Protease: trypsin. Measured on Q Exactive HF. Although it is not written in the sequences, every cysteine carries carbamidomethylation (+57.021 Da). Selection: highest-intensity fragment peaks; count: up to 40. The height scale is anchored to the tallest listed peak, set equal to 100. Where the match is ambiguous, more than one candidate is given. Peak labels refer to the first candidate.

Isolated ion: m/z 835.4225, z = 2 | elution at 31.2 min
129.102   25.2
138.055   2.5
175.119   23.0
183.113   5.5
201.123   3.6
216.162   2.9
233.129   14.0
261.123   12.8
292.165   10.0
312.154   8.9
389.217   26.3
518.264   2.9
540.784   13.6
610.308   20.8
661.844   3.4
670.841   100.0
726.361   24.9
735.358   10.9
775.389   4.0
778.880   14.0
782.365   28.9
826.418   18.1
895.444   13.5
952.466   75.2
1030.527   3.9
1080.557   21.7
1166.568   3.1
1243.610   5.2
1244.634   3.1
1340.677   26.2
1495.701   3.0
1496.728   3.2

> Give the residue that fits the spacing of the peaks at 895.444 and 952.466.
Delta = 57.022; match: glycine (G) (residue mass 57.021).

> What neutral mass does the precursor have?
1668.830 Da. Working: subtract the proton mass 1.00728 from the m/z, then multiply by 2.

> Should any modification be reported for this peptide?
No modification to report.

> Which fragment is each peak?
- y_1 +R, 175.119
- y_4 +CFK, 610.308
- y_6 +GD, 782.365
- y_7 +I, 895.444
- y_8 +G, 952.466
- y_9 +K, 1080.557
- y_9^2, 540.784
- y_11 +PY, 1340.677
- y_11^2, 670.841
- y_12^2 +E, 735.358
- y_13^2 +S, 778.880
- b_2 +LS, 201.123
- b_7, 775.389
- y_12-H2O^2, 726.361
- b_2-H2O, 183.113
- b_3-H2O, 312.154
- prec-H2O^2, 826.418
- internal-PY-CO, 233.129
- internal-PY, 261.123
- internal-YK, 292.165
- internal-PYK, 389.217

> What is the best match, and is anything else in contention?
  LSEPYKGIGDCFKR (99%)

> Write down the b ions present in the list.
b2 and b7.